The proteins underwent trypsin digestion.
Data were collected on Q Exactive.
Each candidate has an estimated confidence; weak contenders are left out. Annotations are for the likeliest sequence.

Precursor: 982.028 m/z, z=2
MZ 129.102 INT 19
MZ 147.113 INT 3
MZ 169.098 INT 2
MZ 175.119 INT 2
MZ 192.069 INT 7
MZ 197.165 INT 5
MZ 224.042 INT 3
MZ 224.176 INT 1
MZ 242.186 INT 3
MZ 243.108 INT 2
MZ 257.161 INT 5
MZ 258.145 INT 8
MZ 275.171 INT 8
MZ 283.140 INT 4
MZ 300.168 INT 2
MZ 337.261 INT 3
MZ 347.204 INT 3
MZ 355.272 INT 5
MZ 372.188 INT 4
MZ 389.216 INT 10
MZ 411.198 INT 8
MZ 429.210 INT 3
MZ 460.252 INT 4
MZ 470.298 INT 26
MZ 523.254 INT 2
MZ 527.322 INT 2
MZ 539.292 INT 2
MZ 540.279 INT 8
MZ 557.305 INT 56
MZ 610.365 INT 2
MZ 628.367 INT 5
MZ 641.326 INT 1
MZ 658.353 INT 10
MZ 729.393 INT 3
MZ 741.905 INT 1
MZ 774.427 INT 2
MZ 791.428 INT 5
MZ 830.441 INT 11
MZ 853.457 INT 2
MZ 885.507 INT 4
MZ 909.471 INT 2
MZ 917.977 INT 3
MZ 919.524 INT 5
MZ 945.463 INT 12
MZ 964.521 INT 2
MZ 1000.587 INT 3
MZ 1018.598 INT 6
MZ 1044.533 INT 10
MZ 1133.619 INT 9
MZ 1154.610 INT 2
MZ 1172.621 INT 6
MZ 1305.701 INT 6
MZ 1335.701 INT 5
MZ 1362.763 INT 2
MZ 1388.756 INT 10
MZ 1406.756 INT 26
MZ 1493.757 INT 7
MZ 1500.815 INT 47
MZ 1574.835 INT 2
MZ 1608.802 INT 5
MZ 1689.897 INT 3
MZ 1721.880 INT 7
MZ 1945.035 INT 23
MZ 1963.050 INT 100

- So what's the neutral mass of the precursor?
  1962.041 Da, i.e. (m/z − 1.00728) × 2.

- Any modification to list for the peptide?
  None to report.

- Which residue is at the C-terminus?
  It is lysine (K).

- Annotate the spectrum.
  {"y1-H2O": 129.102, "y1": 147.113, "int PA": 169.098, "b2-H2O": 224.176, "b2": 242.186, "int NQ": 243.108, "y2-H2O": 257.161, "y2-NH3": 258.145, "y2": 275.171, "int PAN": 283.140, "b3-H2O": 337.261, "b3": 355.272, "y3-NH3": 372.188, "y3": 389.216, "int PANQ": 411.198, "y4": 460.252, "b4": 470.298, "b5": 527.322, "y5-NH3": 540.279, "y5": 557.305, "b6-H2O": 610.365, "b6": 628.367, "y6-NH3": 641.326, "y6": 658.353, "y7": 729.393, "b7": 791.428, "y8": 830.441, "y17-NH3(2+)": 909.471, "y17(2+)": 917.977, "b8": 919.524, "y9": 945.463, "b9-H2O": 1000.587, "b9": 1018.598, "y10": 1044.533, "b10": 1133.619, "y11-H2O": 1154.610, "y11": 1172.621, "b12": 1305.701, "y12": 1335.701, "b13-H2O": 1388.756, "b13": 1406.756, "y14": 1493.757, "b15": 1574.835, "y15": 1608.802, "y16": 1721.880, "parent": 1963.050}

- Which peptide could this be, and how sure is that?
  {"KLLDGTYKVDTATPANQK": "99%"}

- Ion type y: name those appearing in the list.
  y1, y2, y3, y4, y5, y6, y7, y8, y9, y10, y11, y12, y14, y15, y16 and y17.